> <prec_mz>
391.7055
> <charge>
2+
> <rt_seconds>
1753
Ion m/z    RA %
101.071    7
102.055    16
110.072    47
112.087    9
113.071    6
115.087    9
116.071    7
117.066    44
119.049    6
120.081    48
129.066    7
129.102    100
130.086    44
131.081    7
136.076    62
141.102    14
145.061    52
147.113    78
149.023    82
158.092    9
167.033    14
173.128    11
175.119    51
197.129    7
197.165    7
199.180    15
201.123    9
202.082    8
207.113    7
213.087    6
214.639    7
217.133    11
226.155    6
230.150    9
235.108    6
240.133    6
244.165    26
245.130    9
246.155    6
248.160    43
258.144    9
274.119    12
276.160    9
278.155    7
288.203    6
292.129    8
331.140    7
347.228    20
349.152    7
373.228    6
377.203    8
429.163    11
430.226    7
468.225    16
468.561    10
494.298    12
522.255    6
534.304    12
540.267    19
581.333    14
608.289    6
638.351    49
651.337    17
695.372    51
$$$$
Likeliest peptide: SGGSFVTK
Chance of being right: 99%
Mods: none | Error: -0.7 ppm | Backbone bonds with an ion: 7 of 7 | Measured neutral mass: 781.396 Da
Peak labels: a2 = 117.066 | F immonium = 120.081 | y1-H2O = 129.102 | y1-NH3 = 130.086 | b2 = 145.061 | y1 = 147.113 | b3 = 202.082 | y2-H2O = 230.150 | y2 = 248.160 | int. GSF-H2O = 274.119 | int. GSF = 292.129 | y3 = 347.228 | int. GGSF = 349.152 | y4 = 494.298 | y5 = 581.333 | y6 = 638.351 | y7 = 695.372

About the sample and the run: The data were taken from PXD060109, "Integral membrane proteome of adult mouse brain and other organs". Sample origin: Mus musculus. Recorded for this sample: genotype: wild type; material: intestine; extract: integral membrane fraction (carbonate-extracted); time: adult. Peptides were produced with trypsin as the protease.